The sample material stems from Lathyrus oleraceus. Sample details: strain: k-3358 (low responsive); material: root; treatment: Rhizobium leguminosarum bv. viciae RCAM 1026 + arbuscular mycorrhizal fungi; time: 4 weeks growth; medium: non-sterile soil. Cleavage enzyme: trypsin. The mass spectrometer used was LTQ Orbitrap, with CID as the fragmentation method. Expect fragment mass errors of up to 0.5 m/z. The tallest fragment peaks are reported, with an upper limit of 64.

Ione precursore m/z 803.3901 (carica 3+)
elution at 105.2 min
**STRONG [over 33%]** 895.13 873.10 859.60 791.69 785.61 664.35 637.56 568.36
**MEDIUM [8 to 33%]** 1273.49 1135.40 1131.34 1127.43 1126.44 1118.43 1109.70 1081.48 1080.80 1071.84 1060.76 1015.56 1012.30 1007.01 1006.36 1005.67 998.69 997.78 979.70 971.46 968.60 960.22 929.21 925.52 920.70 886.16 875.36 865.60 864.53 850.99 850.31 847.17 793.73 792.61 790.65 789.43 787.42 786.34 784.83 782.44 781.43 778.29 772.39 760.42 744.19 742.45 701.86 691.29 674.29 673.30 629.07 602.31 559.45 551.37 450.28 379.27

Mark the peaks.
379.27: y3 +MTK | 450.28: y4 +A | 551.37: y5 +T | 664.35: y6 +I | 925.52: y8 +NF | 1126.44: y10 +NS | 1273.49: y11 +F | 637.56: y11^2 | 772.39: y14^2 +GNV | 859.60: y16^2 +SS | 895.13: y17^2 +A | 968.60: y18^2 +F | 691.29: b7 | 778.29: b8 +S | 1135.40: b12 | 568.36: b12^2 | 742.45: b15^2 +FNS | 873.10: b17^2 +NF | 1015.56: b20^2 +ITA | 1131.34: b22^2 +MT | 673.30: b7-H2O | 1012.30: y9 or y19^2 | 674.29: b7-H2O iso1 | 1127.43: y10 iso1

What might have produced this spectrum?
ATVNSFASSGNVFNSNFITAMTK
Chance of being right: 0.99

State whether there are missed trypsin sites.
It has none.

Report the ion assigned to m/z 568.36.
The signal at m/z 568.36 is annotated b12^2: the first 12 residues (ATVNSFASSGNV), charge 2+.

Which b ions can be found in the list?
b7, b8, b12, b15, b17, b20 and b22.

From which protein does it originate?
Peroxidase (KIW84_042540, A0A9D4XB92, Pisum sativum), residues 291 to 313.